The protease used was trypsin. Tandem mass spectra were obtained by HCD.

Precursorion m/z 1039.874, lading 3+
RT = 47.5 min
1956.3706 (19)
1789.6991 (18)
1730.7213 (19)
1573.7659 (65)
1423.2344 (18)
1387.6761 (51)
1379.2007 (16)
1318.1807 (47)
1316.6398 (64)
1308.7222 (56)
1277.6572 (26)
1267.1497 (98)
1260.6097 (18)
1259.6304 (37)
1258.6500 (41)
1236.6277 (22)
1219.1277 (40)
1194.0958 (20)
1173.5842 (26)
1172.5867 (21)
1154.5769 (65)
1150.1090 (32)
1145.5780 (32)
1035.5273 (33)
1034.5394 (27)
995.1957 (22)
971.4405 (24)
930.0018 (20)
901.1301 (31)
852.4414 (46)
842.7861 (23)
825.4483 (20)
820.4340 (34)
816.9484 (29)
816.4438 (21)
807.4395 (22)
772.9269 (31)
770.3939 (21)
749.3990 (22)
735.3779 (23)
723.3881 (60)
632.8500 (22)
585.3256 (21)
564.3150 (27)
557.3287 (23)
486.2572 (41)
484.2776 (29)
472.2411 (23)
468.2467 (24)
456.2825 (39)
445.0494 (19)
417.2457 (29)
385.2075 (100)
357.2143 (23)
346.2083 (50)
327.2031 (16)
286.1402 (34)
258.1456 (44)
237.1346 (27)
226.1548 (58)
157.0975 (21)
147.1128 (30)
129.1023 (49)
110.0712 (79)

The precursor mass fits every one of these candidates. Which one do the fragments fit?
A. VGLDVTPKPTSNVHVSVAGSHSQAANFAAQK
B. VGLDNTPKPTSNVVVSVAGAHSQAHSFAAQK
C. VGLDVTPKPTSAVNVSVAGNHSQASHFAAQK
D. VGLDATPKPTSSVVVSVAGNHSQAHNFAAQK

(A)
How many b and y ions match? 24 for A, 8 for B, 11 for C and 7 for D.

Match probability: 99%
Labelled peaks:
b4	385.2075
y25++	1267.1497
immonium H	110.0712
y23++	1154.5769
y16	1573.7659
y13	1316.6398
b14++	723.3881
int PK	226.1548
b13	1308.7222
y14	1387.6761
y3	346.2083
a2	129.1023
y2-NH3	258.1456
y25-NH3++	1258.6500
a5	456.2825
y12	1259.6304
y8	820.4340
int GLD	286.1402
y10	1035.5273
y23-H2O++	1145.5780
b15++	772.9269
y1	147.1128
b16++ iso1	816.9484
b5	484.2776
y4	417.2457
y5	564.3150
int VH	237.1346
b26++	1277.6572
y11 iso1	1173.5842
a4	357.2143
a6	557.3287
y7	749.3990
b16-H2O++	807.4395
b2	157.0975
y11	1172.5867
b16++	816.4438
b6	585.3256
b19++	930.0018
int TPK	327.2031